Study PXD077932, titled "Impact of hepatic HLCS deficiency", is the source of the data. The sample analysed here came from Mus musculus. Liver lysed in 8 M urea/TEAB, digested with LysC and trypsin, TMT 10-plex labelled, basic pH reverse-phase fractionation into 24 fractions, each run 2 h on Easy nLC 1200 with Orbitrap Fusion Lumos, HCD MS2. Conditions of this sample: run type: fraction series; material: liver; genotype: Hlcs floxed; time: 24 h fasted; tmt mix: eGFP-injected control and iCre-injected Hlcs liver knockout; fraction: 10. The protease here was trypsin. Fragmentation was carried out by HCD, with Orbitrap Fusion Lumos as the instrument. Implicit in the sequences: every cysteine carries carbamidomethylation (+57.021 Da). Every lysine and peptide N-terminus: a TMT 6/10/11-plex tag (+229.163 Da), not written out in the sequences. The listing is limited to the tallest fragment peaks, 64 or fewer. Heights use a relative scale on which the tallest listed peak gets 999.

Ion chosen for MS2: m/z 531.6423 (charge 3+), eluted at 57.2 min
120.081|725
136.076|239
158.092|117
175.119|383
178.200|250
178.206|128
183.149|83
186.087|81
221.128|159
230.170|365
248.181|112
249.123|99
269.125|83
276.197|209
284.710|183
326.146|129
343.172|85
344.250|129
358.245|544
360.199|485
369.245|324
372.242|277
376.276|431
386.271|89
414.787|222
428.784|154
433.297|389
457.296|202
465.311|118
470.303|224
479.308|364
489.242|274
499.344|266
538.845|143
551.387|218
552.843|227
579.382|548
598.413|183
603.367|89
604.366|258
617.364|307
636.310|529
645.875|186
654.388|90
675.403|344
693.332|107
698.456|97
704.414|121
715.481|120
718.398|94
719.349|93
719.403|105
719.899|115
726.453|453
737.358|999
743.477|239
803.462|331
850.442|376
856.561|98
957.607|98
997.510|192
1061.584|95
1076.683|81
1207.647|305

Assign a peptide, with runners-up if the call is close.
- RPIFITFEGQR: 0.99

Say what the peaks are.
737.358 -> y6+, 120.081 -> imm. F, 579.382 -> b3-NH3+, 636.310 -> y5+, 360.199 -> y3+, 726.453 -> b4-NH3+, 175.119 -> y1+, 850.442 -> y7+, 230.170 -> intact tag, 479.308 -> b6++, 617.364 -> b8++, 1207.647 -> y10+, 372.242 -> b4++, 489.242 -> y4+, 743.477 -> b4+, 552.843 -> b7++, 470.303 -> b6-H2O++, 997.510 -> y8+, 645.875 -> b9++, 221.128 -> internal-TF-CO, 428.784 -> b5++, 715.481 -> a4+, 465.311 -> b2-H2O+, 158.092 -> y1-NH3+, 249.123 -> internal-TF, 856.561 -> b5+, 957.607 -> b6+, 719.349 -> y6-H2O+, 386.271 -> b1+, 343.172 -> y3-NH3+, 186.087 -> internal-GQ

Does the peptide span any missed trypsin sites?
The peptide contains none.

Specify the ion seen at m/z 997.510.
The identity of the m/z 997.510 peak is y8+: the last 8 residues (FITFEGQR), charge 1+.